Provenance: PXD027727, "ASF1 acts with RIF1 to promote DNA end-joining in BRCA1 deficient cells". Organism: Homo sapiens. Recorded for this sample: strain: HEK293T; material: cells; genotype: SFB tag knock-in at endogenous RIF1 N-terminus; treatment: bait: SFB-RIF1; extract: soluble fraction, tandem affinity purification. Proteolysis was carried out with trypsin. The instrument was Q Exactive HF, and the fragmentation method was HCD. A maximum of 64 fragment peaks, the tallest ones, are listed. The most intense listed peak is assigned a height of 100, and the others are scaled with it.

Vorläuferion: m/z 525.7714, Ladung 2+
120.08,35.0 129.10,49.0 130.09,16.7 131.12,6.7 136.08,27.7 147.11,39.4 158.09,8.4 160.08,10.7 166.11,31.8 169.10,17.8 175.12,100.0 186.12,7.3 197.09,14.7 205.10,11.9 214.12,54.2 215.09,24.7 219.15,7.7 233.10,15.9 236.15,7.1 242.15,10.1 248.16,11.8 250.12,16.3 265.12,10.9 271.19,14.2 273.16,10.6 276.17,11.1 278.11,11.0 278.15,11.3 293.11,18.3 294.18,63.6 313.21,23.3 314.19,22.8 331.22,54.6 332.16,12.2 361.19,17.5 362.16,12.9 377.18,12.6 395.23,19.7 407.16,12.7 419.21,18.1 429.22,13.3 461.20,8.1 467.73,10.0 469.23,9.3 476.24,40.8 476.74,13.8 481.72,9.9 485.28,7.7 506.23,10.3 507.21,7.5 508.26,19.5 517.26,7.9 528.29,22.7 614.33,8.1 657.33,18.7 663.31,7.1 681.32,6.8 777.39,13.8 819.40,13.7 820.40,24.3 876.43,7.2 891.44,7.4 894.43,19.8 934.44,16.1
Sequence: VNYEVDRR 99%
Calculated mass: 1049.5254 Da | Error: +2.7 ppm | Taxon: Homo sapiens | Neutral mass: 1049.528 Da | Specificity: one end was not made by the enzyme | Order not shown by the fragments: V5-D6
Identified fragments: 175.12 -> y1; 331.22 -> y2; 214.12 -> b2; 476.24 -> y7++; 136.08 -> imm Y; 820.40 -> y6-NH3; 313.21 -> y2-H2O; 314.19 -> y2-NH3; 528.29 -> y4-NH3; 657.33 -> y5-NH3; 293.11 -> int(YE); 419.21 -> y6++; 250.12 -> int(NY-CO); 934.44 -> y7-NH3; 197.09 -> b2-NH3; 819.40 -> y6-H2O; 429.22 -> y3-NH3; 407.16 -> int(NYE); 377.18 -> b3; 278.11 -> int(NY); 265.12 -> int(YE-CO); 273.16 -> y4++; 506.23 -> b4; 467.73 -> y7-NH3++; 158.09 -> y1-NH3; 517.26 -> prec-NH3++; 186.12 -> a2; 876.43 -> b7